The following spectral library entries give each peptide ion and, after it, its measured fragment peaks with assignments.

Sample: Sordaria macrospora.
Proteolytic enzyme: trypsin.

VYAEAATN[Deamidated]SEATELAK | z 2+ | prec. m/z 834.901
126.465	2	?
129.102	13	y1-H2O
130.086	1	y1-NH3
136.076	35	imm(Y)
147.113	4	y1
169.098	2	?
173.092	6	AT internal
199.108	2	?
201.087	23	AE internal
207.113	6	YA-CO internal
218.150	9	y2
226.118	2	AAT-H2O internal
227.103	3	?
235.108	12	YA internal
235.144	62	a2
242.152	2	?
244.127	2	AAT internal
254.115	1	AEA-H2O internal
258.145	5	?
261.160	1	?
263.139	66	b2
272.124	30	AEA internal
284.125	2	?
289.155	5	?
298.138	3	?
300.155	2	?
313.184	2	?
325.184	1	?
331.234	10	y3
334.176	36	b3
337.152	2	?
343.161	8	AEAA internal
343.202	2	?
355.161	3	?
360.191	3	?
364.151	18	YAE internal
371.193	6	?
377.179	2	?
390.169	2	?
405.215	4	?
435.181	19	?
442.228	5	?
444.205	1	?
460.275	10	y4
461.202	1	?
463.222	11	b4
476.246	1	?
486.182	3	?
489.236	9	?
506.218	12	?
516.246	2	b5-H2O
532.758	5	y10²⁺
534.256	9	b5
546.253	1	?
559.276	2	y11-H2O²⁺
560.273	6	?
561.325	10	y5
577.293	2	?
589.260	2	?
594.789	4	y12-H2O²⁺
605.293	3	b6
615.226	3	?
617.291	4	?
632.364	12	y6
633.242	1	?
675.017	2	?
688.325	2	b7-H2O
694.821	2	?
716.275	2	?
746.319	3	?
761.403	14	y7
787.300	1	?
817.349	3	?
825.821	1	?
829.349	2	?
847.364	3	?
848.438	41	y8
882.381	2	?
890.408	1	?
900.395	5	?
917.450	2	?
918.407	5	?
945.454	2	y9-H2O
963.461	74	y9
971.434	3	?
989.431	6	?
1020.474	2	?
1046.485	8	?
1064.508	100	y10
1117.534	11	y11-H2O
1135.544	78	y11
1171.527	2	?
1188.569	6	y12-H2O
1206.580	68	y12
1216.528	2	?
1317.605	8	y13-H2O
1335.629	24	y13
1388.660	3	y14-H2O
1406.667	30	y14
1559.761	2	?
Posterior probability: 99%

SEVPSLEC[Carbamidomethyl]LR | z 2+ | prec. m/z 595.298
86.097	2	imm(L/I)
154.049	1	?
157.098	3	PS-CO internal
171.076	2	?
175.119	2	y1
185.092	6	PS internal
189.087	18	a2
217.082	66	b2
280.164	1	?
301.785	1	?
316.150	6	b3
428.721	1	y7-H2O²⁺
437.725	31	y7²⁺
448.233	3	y3
487.260	1	y8²⁺
577.278	9	y4
690.359	12	y5
759.383	1	y6-H2O
777.391	25	y6
856.432	3	y7-H2O
857.414	2	y7-NH3
874.444	100	y7
973.514	6	y8
1176.287	1	?
Posterior probability: 99%

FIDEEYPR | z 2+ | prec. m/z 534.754
84.081	2	?
86.097	56	imm(L/I)
120.081	86	imm(F)
129.103	2	?
136.076	1	imm(Y)
175.119	6	y1
199.108	2	?
217.082	1	DE-CO internal
227.102	2	?
229.117	2	ID internal
233.165	100	a2
245.076	4	DE internal
255.145	15	y2-NH3
261.159	11	b2
272.171	10	y2
301.841	2	?
374.119	5	DEE internal
376.187	4	b3
418.206	2	y3-NH3
435.235	15	y3
460.284	1	?
548.322	4	?
550.313	1	?
564.277	16	y4
675.313	4	y5-H2O
693.320	28	y5
775.410	2	?
790.331	3	y6-H2O
808.348	90	y6
809.340	3	?
921.437	9	y7
Posterior probability: 99%

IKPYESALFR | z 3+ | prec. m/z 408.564
86.095	100	imm(L/I)
101.107	2	imm(K)
102.055	18	imm(E)
104.053	2	?
110.071	2	?
112.086	1	imm(R-NH3)
115.087	12	?
116.071	3	?
120.081	12	imm(F)
126.437	1	?
126.456	2	?
126.483	2	?
126.902	1	?
129.102	83	?
131.081	12	SA-CO internal
136.075	46	imm(Y)
157.133	9	AL-CO internal
158.092	6	y1-NH3
159.076	5	SA internal
165.055	6	?
171.112	2	?
175.119	39	y1
182.081	11	?
185.128	5	AL internal
190.097	7	?
195.112	1	?
198.333	4	?
218.140	3	y3²⁺
226.154	3	KP internal
233.127	44	PY-CO internal
233.163	3	?
242.186	4	b2
246.156	2	?
261.124	25	PY internal
261.155	4	?
272.161	2	SAL internal
278.150	2	?
279.667	6	?
287.009	2	?
293.113	1	YE internal
293.174	1	?
301.815	8	?
305.160	19	y2-NH3
322.187	68	y2
331.024	1	?
338.146	2	?
343.203	3	?
345.223	6	?
353.218	8	?
359.351	1	?
361.222	2	?
371.205	3	?
389.221	2	KPY internal
390.164	26	PYE internal
390.215	1	?
417.212	11	?
418.244	2	y3-NH3
435.270	94	y3
450.269	4	?
451.231	2	?
459.185	3	?
471.260	2	?
476.263	12	?
477.198	8	PYES internal
481.462	2	?
482.744	3	y8-H2O²⁺
488.287	9	?
490.263	3	?
491.754	2	y8²⁺
503.298	2	?
506.309	47	y4
518.257	8	KPYE internal
530.226	2	?
540.320	2	?
546.797	5	y9-H2O²⁺
547.286	3	y9-NH3²⁺
547.603	2	?
548.237	2	PYESA internal
555.801	6	y9²⁺
564.313	4	?
570.171	2	?
575.326	4	y5-H2O
587.285	3	?
593.340	68	y5
605.289	6	?
614.313	2	b5-NH3
632.333	3	?
633.285	4	?
635.344	3	?
639.329	3	?
703.376	3	?
704.369	17	y6-H2O
722.381	25	y6
736.373	2	?
849.428	4	?
867.426	8	y7-H2O
885.449	22	y7
964.480	3	y8-H2O
982.490	12	y8
1074.780	2	?
Posterior probability: 99%